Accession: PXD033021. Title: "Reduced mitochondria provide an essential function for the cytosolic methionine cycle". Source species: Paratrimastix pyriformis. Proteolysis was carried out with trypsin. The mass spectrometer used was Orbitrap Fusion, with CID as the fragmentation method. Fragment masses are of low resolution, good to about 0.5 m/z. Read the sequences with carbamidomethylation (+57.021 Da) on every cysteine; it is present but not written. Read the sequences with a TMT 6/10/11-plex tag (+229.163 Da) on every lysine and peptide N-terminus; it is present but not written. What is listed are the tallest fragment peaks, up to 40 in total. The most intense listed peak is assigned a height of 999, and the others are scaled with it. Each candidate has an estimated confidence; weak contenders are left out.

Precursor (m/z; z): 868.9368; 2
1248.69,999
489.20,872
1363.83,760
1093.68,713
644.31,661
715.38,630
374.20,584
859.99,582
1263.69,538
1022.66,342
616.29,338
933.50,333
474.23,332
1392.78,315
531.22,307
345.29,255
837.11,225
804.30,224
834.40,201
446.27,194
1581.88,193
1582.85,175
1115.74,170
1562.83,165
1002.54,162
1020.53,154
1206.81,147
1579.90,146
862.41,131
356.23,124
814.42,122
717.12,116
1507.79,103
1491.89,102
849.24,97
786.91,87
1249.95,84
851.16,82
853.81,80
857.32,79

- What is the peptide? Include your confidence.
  {"DEGIAFASLDDQAR": "99%"}

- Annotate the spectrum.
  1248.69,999 b10
489.20,872 y4
1363.83,760 b11
1093.68,713 y10
644.31,661 b4
715.38,630 b5
374.20,584 y3
859.99,582 precursor-H2O++
1263.69,538 y12
1022.66,342 y9
616.29,338 a4
933.50,333 b7
474.23,332 b2
1392.78,315 y13
531.22,307 b3
345.29,255 b1
837.11,225 ?
804.30,224 y7
834.40,201 a6
446.27,194 a2
1581.88,193 ?
1582.85,175 ?
1115.74,170 b9-H2O
1562.83,165 b13
1002.54,162 b8-H2O
1020.53,154 b8
1206.81,147 y11
1579.90,146 ?
862.41,131 b6
356.23,124 y3-H2O
814.42,122 ?
717.12,116 y6
1507.79,103 ?
1491.89,102 b12
849.24,97 ?
786.91,87 ?
1249.95,84 ?
851.16,82 ?
853.81,80 ?
857.32,79 y8-H2O

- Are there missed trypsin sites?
  Zero.